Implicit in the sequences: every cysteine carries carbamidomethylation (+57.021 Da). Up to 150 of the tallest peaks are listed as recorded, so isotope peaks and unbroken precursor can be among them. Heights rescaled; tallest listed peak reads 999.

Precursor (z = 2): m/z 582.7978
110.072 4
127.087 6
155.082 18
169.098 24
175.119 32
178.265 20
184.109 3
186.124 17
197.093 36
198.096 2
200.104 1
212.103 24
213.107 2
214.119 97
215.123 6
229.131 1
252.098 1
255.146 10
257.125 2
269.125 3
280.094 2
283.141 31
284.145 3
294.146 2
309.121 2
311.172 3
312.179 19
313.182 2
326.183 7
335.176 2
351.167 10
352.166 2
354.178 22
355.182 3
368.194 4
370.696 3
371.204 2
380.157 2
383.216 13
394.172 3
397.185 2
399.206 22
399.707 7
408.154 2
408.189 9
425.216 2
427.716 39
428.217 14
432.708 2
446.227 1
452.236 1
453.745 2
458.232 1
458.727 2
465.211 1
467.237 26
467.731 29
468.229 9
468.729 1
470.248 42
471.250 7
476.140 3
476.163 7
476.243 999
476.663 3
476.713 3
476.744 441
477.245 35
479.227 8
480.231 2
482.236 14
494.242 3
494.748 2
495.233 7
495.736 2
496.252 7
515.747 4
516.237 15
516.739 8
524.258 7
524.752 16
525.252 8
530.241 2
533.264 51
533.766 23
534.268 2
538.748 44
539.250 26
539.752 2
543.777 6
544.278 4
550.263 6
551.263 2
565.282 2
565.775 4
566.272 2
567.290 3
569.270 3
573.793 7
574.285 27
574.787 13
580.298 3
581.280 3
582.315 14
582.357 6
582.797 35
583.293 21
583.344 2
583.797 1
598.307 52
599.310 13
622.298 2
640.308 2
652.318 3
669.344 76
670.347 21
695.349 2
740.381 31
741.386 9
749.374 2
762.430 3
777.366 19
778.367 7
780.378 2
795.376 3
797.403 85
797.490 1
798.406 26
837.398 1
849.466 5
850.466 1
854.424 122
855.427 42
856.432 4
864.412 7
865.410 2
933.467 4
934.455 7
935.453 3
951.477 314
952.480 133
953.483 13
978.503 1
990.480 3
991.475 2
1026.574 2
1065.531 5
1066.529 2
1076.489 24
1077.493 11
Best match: VNPGGAAQSAHR
Chance of being right: 99%
Other possibilities: nothing close
Calculated monoisotopic mass: 1163.5796 Da
Matched intensity: 89%
Bond coverage: 11 of 11
Protein match: Hypothetical conserved protein (RHE_CH03702, Q2K3X9)
Precursor neutral mass: 1163.581 Da
Peaks accounted for:
- 175.119: y1
- 312.179: y2
- 383.216: y3
- 470.248: y4
- 598.307: y5
- 669.344: y6
- 335.176: y6(2+)
- 740.381: y7
- 370.696: y7(2+)
- 797.403: y8
- 399.206: y8(2+)
- 854.424: y9
- 427.716: y9(2+)
- 951.477: y10
- 476.243: y10(2+)
- 533.264: y11(2+)
- 214.119: b2
- 311.172: b3
- 368.194: b4
- 425.216: b5
- 496.252: b6
- 567.290: b7
- 695.349: b8
- 990.480: b11
- 452.236: y4-18
- 580.298: y5-18
- 652.318: y6-17
- 780.378: y8-17
- 837.398: y9-17
- 933.467: y10-18
- 934.455: y10-17
- 467.237: y10-18(2+)
- 467.731: y10-17(2+)
- 524.258: y11-18(2+)
- 524.752: y11-17(2+)
- 197.093: b2-17
- 294.146: b3-17
- 351.167: b4-17
- 408.189: b5-17
- 479.227: b6-17
- 550.263: b7-17
- 186.124: a2
- 573.793: parent-18(2+)
- 574.285: parent-17(2+)
- 582.797: parent(2+)
- 127.087: PG-28 internal
- 155.082: PG internal
- 184.109: NP-28 internal
- 200.104: AQ internal
- 212.103: NP internal
- 257.125: GGAA internal
- 269.125: NPG internal
- 283.141: PGGA internal
- 354.178: PGGAA internal
- 482.236: PGGAAQ internal
- 110.072: Imm-H
- 198.096: b2-17+i
- 213.107: NP internal+i
- 215.123: b2+i
- 284.145: PGGA internal+i
- 313.182: y2+i
- 355.182: PGGAA internal+i
- 399.707: y8(2+)+i
- 428.217: y9(2+)+i
- 468.229: y10-17(2+)+i
- 468.729: y10-17(2+)+2i
- 471.250: y4+i
- 476.744: y10(2+)+i
- 477.245: y10(2+)+2i
- 480.231: b6-17+i
- 525.252: y11-17(2+)+i
- 533.766: y11(2+)+i
- 534.268: y11(2+)+2i
- 551.263: b7-17+i
- 574.787: parent-17(2+)+i
- 599.310: y5+i
- 670.347: y6+i
- 741.386: y7+i
- 798.406: y8+i
- 855.427: y9+i
- 856.432: y9+2i
- 935.453: y10-17+i
- 952.480: y10+i
- 953.483: y10+2i
- 991.475: b11+i

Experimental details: Sample origin: Rhizobium etli CFN 42. Sample details: strain: CFN42; material: free-living cells; setting: free-living culture; time: 6 h growth; medium: minimal medium with ammonium chloride and succinate. The digesting enzyme was trypsin. Data were collected with HCD fragmentation on LTQ.